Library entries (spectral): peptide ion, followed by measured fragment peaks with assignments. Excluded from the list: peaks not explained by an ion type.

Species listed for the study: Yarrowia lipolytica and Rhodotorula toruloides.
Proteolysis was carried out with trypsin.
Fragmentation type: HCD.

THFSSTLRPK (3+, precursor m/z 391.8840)
- 110.071 <33%> (immonium H)
- 120.080 <67%> (immonium F)
- 129.102 <12%> (y1-H2O)
- 130.085 <10%> (y1-NH3)
- 147.112 <11%> (y1)
- 207.112 <25%> (int FS-CO)
- 211.118 <14%> (a2)
- 221.103 <11%> (b2-H2O)
- 226.155 <8%> (y2-H2O)
- 235.107 <14%> (int FS)
- 239.113 <100%> (b2)
- 244.165 <19%> (y2)
- 257.140 <9%> (int HF-CO)
- 257.178 <7%> (y4++)
- 285.134 <16%> (int HF)
- 307.701 <9%> (y5++)
- 351.219 <7%> (y6++)
- 358.201 <61%> (y9+++)
- 382.256 <8%> (y3-H2O)
- 383.240 <12%> (y3-NH3)
- 386.182 <29%> (b3)
- 394.736 <15%> (y7++)
- 400.266 <38%> (y3)
- 455.202 <11%> (b4-H2O)
- 465.742 <8%> (b8++)
- 468.270 <32%> (y8++)
- 473.215 <16%> (b4)
- 495.337 <7%> (y4-H2O)
- 496.324 <13%> (y4-NH3)
- 513.351 <79%> (y4)
- 536.799 <12%> (y9++)
- 542.238 <19%> (b5-H2O)
- 560.246 <8%> (b5)
- 614.399 <40%> (y5)
- 701.431 <59%> (y6)
- 770.446 <7%> (y7-H2O)
- 788.464 <56%> (y7)
- 935.531 <7%> (y8)
Probability: 0.99

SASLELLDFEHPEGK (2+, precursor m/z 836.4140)
- 110.070 <4%> (immonium H)
- 129.102 <4%> (y1-H2O)
- 131.081 <10%> (a2)
- 159.075 <13%> (b2)
- 173.127 <11%> (int SL-CO)
- 201.122 <11%> (int SL)
- 204.133 <16%> (y2)
- 228.096 <20%> (b3-H2O)
- 243.132 <7%> (int LE)
- 246.107 <24%> (b3)
- 312.155 <5%> (int SLE-H2O)
- 330.165 <16%> (int SLE)
- 331.196 <6%> (a4)
- 333.175 <5%> (y3)
- 341.181 <24%> (b4-H2O)
- 356.215 <5%> (int LEL)
- 359.191 <6%> (b4)
- 430.229 <74%> (y4)
- 443.247 <7%> (int SLEL)
- 460.239 <7%> (a5)
- 470.223 <26%> (b5-H2O)
- 488.234 <29%> (b5)
- 529.204 <7%> (int DFEH)
- 549.279 <8%> (y5-H2O)
- 567.287 <25%> (y5)
- 583.307 <17%> (b6-H2O)
- 601.318 <17%> (b6)
- 648.318 <5%> (y11-H2O++)
- 657.321 <8%> (y11++)
- 696.336 <13%> (y6)
- 713.865 <13%> (y12++)
- 748.375 <5%> (y13-H2O++)
- 757.378 <31%> (y13++)
- 827.408 <13%> (p-H2O++)
- 829.428 <7%> (b8)
- 843.397 <38%> (y7)
- 940.416 <5%> (y8-H2O)
- 958.423 <91%> (y8)
- 1053.494 <7%> (y9-H2O)
- 1071.506 <100%> (y9)
- 1105.542 <7%> (b10)
- 1166.574 <4%> (y10-H2O)
- 1184.590 <78%> (y10)
- 1214.600 <7%> (a11)
- 1242.595 <27%> (b11)
- 1295.625 <10%> (y11-H2O)
- 1313.632 <63%> (y11)
- 1426.715 <8%> (y12)
- 1468.690 <9%> (b13)
- 1513.743 <7%> (y13)
Probability: 0.99